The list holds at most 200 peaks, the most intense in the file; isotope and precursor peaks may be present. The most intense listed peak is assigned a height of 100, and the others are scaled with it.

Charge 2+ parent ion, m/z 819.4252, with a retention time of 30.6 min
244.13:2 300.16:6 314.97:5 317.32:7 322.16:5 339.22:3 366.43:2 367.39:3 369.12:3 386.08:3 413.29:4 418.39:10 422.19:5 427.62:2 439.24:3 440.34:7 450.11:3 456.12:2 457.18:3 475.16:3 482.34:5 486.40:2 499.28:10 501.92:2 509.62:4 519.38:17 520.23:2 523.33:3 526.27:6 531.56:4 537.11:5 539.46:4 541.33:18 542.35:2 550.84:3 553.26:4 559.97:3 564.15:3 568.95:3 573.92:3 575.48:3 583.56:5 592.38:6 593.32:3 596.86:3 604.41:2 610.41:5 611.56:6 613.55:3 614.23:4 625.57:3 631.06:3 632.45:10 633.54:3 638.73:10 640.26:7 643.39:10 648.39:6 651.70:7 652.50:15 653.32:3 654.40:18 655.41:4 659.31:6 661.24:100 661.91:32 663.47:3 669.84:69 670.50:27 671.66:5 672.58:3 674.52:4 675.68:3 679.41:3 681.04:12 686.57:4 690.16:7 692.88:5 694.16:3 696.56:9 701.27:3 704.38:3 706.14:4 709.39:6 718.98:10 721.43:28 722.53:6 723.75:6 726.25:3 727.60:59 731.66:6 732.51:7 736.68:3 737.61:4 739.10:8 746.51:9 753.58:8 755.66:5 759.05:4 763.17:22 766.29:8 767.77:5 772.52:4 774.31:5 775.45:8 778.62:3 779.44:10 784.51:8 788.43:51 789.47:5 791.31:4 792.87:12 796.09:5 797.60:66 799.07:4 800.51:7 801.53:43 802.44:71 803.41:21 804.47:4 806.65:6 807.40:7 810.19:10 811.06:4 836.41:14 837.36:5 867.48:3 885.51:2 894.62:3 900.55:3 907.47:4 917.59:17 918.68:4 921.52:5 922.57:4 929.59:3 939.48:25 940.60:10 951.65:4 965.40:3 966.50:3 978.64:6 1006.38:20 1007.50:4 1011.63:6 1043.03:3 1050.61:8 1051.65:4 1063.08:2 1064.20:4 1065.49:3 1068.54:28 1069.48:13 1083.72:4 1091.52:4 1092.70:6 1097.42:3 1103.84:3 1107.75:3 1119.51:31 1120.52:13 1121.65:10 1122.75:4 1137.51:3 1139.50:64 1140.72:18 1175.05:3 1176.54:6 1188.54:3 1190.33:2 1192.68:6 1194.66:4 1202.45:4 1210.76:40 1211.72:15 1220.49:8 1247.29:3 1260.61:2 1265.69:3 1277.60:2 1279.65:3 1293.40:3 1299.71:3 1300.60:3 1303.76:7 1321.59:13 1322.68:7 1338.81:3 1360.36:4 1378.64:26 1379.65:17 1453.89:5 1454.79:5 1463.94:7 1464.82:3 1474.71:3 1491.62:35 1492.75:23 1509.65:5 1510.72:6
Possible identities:
1. LADQAAEDAVLTTGIK + a sodium ion in place of a proton (+21.982 Da) (site open) [probable]
Neutral mass: 1636.836 Da
What each peak is: y3 at 317.32, y4 at 418.39, y5 at 519.38, y6 at 632.45, y8 at 802.44, y9 at 917.59, y10 at 1068.54, y11 at 1139.50, y12 at 1210.76, y13(2+) at 669.84, y14(2+) at 727.60, y15(2+) at 763.17, b5 at 499.28, b7 at 721.43, b8 at 836.41, b9 at 907.47, b10 at 1006.38, b11 at 1119.51, b12 at 1220.49, b13 at 1321.59, b14 at 1378.64, b15 at 1491.62, y8-18 at 784.51, b6-17 at 553.26, b15-17 at 1474.71, p-18(2+) at 810.19, y5 13C at 520.23, y6 13C at 633.54, b7 13C at 722.53, y8 13C at 803.41, b8 13C at 837.36, y9 13C at 918.68, b10 13C at 1007.50, y10 13C at 1069.48, b11 13C at 1120.52, y12 13C at 1211.72, b13 13C at 1322.68, b14 13C at 1379.65, b15 13C at 1492.75

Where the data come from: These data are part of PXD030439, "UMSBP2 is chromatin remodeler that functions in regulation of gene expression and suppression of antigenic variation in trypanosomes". Sample origin: Trypanosoma brucei. The sample: material: cell lysate; treatment: affinity pull-down with TbUMSBP2 bait; extract: high-salt eluate, SDS-PAGE gel band, tryptic digest. Digestion enzyme: trypsin. MS2 spectra: CID, acquired on LTQ Orbitrap. Fragment tolerance: 0.5 m/z.